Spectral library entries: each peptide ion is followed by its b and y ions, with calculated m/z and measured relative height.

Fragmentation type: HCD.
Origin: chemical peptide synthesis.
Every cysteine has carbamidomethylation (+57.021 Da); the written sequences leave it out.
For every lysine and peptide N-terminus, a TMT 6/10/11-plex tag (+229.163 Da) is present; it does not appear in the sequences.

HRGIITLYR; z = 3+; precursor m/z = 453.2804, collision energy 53
175.119	100	y1+
184.118	13	b1++
262.169	12	b2++
290.679	22	b3++
338.182	16	y2+
347.222	14	b4++
367.229	30	b1+
403.764	4	b5++
451.266	9	y3+
523.330	4	b2+
552.314	12	y4+
580.352	3	b3+
693.436	3	b4+
835.504	3	y7+

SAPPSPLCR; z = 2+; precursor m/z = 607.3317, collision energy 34
175.119	41	y1+
317.202	50	b1+
335.150	5	y2+
388.239	100	b2+
413.716	15	y7++
485.292	9	b3+
545.286	13	y4+
632.318	4	y5+
669.377	43	b5+
729.371	17	y6+
826.424	86	y7+
879.514	17	b7+
897.461	21	y8+
1039.544	7	b8+

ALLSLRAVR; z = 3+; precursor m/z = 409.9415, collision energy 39
175.119	60	y1+
251.166	3	y4++
274.187	9	y2+
301.207	49	b1+
307.708	6	y5++
345.224	33	y3+
351.224	5	y6++
407.767	8	y7++
414.291	100	b2+
442.300	22	b6++
464.309	15	y8++
477.819	11	b7++
501.326	1	y4+
527.375	40	b3+
614.410	30	y5+
701.442	3	y6+
727.492	3	b5+
814.526	2	y7+

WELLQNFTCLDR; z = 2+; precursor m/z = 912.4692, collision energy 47
175.119	100	y1+
290.146	8	y2+
403.230	7	y3+
416.250	42	b1+
545.292	90	b2+
563.261	6	y4+
658.376	49	b3+
664.308	4	y5+
771.460	21	b4+
811.377	4	y6+
899.519	9	b5+
925.420	3	y7+
1013.562	4	b6+
1053.478	2	y8+
1166.562	2	y9+
1279.646	2	y10+

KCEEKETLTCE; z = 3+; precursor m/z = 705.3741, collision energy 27
148.060	17	y1+
294.218	24	b1++
308.091	100	y2+
374.233	10	b2++
409.139	50	y3+
438.754	48	b3++
503.276	31	b4++
623.271	10	y5+
681.905	24	b5++
746.426	43	b6++
796.950	43	b7++
853.492	74	b8++
904.016	69	b9++
984.031	12	b10++
1109.571	12	y7+
1238.614	10	y8+
1527.687	7	y10+

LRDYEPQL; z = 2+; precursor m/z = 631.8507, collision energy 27
132.102	3	y1+
260.160	5	y2+
343.254	2	b1+
357.213	67	y3+
389.226	3	b4++
453.748	55	b5++
486.256	1	y4+
502.274	17	b6++
566.303	100	b7++
614.382	30	b3+
649.319	6	y5+
777.446	3	b4+
906.488	30	b5+
920.447	2	y7+
1131.600	2	b7+

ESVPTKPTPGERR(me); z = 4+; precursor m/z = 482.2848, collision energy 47
173.121	11	y2++
189.135	66	y1+
314.680	13	y5++
345.236	6	y2+
359.213	40	b1+
365.204	1	y6++
413.730	4	y7++
446.245	100	b2+
461.275	2	y10+++
531.300	2	y4+
545.313	61	b3+
550.839	12	b6++
628.353	10	y5+
642.366	3	b4+
649.890	1	b8++
691.409	2	y10++
743.414	5	b5+
826.453	7	y7+

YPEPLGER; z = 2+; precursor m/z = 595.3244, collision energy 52
175.119	79	y1+
304.162	6	y2+
361.183	13	y3+
393.234	100	b1+
474.267	7	y4+
490.286	10	b2+
571.320	46	y5+
619.329	39	b3+
700.362	2	y6+
797.415	8	y7+

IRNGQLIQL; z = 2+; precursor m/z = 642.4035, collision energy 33
132.102	2	y1+
260.160	18	y2+
335.714	3	b4++
343.254	3	b1+
373.245	3	y3+
399.743	8	b5++
456.285	37	b6++
512.827	57	b7++
576.856	100	b8++
614.387	1	y5+
798.478	5	b5+
911.562	16	b6+
941.553	3	y8+
1024.646	26	b7+
1152.705	2	b8+

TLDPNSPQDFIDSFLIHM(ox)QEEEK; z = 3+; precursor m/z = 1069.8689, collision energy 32
331.218	6	b1+
376.276	23	y1+
444.302	9	b2+
505.318	9	y2+
559.329	100	b3+
588.282	33	y7++
634.361	9	y3+
644.824	11	y8++
701.366	6	y9++
763.404	11	y4+
770.425	11	b5+
818.416	9	y11++
857.457	33	b6+
891.462	19	y5+
1006.006	7	y14++
1082.568	5	b8+
1085.555	12	b17++
1159.072	6	b18++
1175.556	17	y7+
1197.595	13	b9+
1325.139	7	y20++

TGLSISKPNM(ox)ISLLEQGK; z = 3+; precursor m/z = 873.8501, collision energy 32
331.218	24	b1+
376.276	24	y1+
388.239	12	b2+
433.297	53	y2+
501.323	29	b3+
561.356	65	y3+
573.368	100	b7++
588.355	18	b4+
678.916	29	b9++
690.398	65	y4+
701.440	18	b5+
752.434	35	b10++
788.472	18	b6+
803.482	53	y5+
808.976	35	b11++
909.034	29	b13++
916.567	35	y6+
960.055	12	y13++
965.576	35	b14++
1003.599	65	y7+
1030.097	24	b15++
1060.114	18	y15++
1094.127	12	b16++
1116.683	24	y8+
1145.166	18	y17++
1145.729	29	b7+
1474.814	24	y11+

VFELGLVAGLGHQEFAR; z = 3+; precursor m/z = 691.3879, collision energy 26
175.119	16	y1+
246.156	9	y2+
329.239	6	b1+
393.224	18	y3+
394.196	49	y6++
422.707	39	y7++
479.249	26	y8++
507.759	58	y9++
522.267	17	y4+
543.278	67	y10++
592.812	25	y11++
605.350	15	b3+
649.354	9	y12++
650.326	28	y5+
677.865	10	y13++
711.919	30	b12++
718.434	12	b4+
734.407	7	y14++
775.455	73	b5+
775.948	11	b13++
787.385	34	y6+
840.470	23	b14++
844.406	92	y7+
872.462	9	y16++
888.539	100	b6+
914.004	11	b15++
949.522	15	b16++
957.490	21	y8+
987.608	30	b7+
1014.512	68	y9+
1058.645	14	b8+
1085.549	51	y10+
1115.666	26	b9+
1184.617	14	y11+
1228.750	10	b10+
1285.772	8	b11+

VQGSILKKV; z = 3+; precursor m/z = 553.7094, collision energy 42
118.086	11	y1+
329.239	95	b1+
457.297	35	b2+
473.347	12	y4++
475.344	39	y2+
514.319	16	b3+
573.405	11	y6++
592.892	22	b7++
601.351	27	b4+
601.915	46	y7++
665.945	100	y8++
714.435	37	b5+
827.519	17	b6+
945.686	14	y4+